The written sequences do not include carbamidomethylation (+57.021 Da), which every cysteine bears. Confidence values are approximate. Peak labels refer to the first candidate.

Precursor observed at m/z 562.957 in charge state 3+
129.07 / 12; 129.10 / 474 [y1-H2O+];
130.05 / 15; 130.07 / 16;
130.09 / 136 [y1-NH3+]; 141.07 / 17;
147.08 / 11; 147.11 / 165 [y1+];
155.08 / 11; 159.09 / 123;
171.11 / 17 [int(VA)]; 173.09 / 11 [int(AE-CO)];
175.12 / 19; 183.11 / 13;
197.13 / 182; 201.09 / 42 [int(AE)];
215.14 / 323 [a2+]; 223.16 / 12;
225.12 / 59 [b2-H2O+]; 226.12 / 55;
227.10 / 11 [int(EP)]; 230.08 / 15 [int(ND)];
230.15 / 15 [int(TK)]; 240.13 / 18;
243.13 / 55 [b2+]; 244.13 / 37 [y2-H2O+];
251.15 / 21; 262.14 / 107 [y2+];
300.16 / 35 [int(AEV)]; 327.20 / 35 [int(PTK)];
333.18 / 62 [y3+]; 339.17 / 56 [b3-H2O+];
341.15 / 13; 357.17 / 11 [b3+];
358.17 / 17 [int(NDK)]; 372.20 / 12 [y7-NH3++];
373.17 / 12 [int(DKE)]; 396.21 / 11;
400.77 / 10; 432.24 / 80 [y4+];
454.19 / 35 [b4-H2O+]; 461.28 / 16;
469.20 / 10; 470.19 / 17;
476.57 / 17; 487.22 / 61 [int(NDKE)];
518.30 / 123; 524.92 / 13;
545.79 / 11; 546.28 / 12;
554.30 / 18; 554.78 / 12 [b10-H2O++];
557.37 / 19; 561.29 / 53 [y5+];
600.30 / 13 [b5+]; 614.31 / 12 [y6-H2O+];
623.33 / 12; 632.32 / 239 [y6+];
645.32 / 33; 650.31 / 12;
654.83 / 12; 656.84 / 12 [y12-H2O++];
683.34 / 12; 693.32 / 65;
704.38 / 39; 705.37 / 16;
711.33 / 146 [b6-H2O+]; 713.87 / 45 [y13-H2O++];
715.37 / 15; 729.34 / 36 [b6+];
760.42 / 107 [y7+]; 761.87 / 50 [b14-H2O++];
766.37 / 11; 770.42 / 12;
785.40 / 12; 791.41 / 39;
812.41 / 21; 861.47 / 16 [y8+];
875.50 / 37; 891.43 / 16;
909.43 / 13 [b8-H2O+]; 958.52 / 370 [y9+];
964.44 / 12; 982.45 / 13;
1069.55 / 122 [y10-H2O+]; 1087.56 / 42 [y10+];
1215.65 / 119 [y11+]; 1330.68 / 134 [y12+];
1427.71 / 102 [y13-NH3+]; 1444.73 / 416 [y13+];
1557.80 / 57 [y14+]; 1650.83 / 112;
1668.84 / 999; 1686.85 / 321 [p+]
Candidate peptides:
1. ELNDKEPTKAEVADK | firm
Modifications: none; Calculated mass: 1685.8472 Da; Matched intensity: 65%; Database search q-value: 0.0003; Measured neutral mass: 1685.849 Da; Stretches of unproven order: none

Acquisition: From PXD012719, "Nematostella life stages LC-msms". Source species: Nematostella vectensis. The proteins underwent trypsin digestion. The peptides were measured on Q Exactive. Fragments with a clear isotope pattern were recalculated as singly charged ions.